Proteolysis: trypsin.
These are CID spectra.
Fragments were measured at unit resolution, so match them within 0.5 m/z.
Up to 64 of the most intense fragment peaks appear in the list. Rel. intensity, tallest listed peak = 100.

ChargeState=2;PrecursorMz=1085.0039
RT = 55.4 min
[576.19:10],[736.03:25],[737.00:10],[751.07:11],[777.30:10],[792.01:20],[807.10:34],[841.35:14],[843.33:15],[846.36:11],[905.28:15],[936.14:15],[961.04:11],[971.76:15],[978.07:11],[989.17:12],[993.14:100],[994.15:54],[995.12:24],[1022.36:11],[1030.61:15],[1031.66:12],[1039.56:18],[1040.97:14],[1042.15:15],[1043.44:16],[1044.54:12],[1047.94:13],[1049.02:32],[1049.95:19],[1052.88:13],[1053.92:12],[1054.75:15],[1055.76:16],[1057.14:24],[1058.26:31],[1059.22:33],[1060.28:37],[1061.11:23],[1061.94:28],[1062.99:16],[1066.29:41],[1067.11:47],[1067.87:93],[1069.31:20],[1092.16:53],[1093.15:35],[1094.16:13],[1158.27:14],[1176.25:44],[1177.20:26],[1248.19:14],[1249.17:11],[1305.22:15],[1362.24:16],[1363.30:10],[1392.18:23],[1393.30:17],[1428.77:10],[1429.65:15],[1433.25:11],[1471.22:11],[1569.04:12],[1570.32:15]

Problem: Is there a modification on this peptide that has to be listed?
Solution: Yes. Modification(s): carbamidomethylation on C15 and carbamidomethylation on C17.

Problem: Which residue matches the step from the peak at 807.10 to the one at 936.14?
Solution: The step is 129.04; glutamate (E) has residue mass 129.04 and matches it.

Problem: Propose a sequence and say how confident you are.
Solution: LLEEYESGGVVGEAC[+57.0215]QC[+57.0215]IR
Confidence: 0.99

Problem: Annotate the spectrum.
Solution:
993.14 → y8
994.15 → y8 isotope
1092.16 → y9
1176.25 → b11
1093.15 → y9 isotope
807.10 → y6
1059.22 → b10-H2O
1177.20 → b11 isotope
736.03 → y5
1362.24 → b13
971.76 → y17 2+
1305.22 → y12
936.14 → y7
1158.27 → b11-H2O
1248.19 → y11
1249.17 → y11 isotope
978.07 → b9
1363.30 → b13 isotope
737.00 → y5 isotope

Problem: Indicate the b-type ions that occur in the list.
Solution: b9, b11 and b13.

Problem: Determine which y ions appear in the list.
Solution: y5, y6, y7, y8, y9, y11, y12 and y17.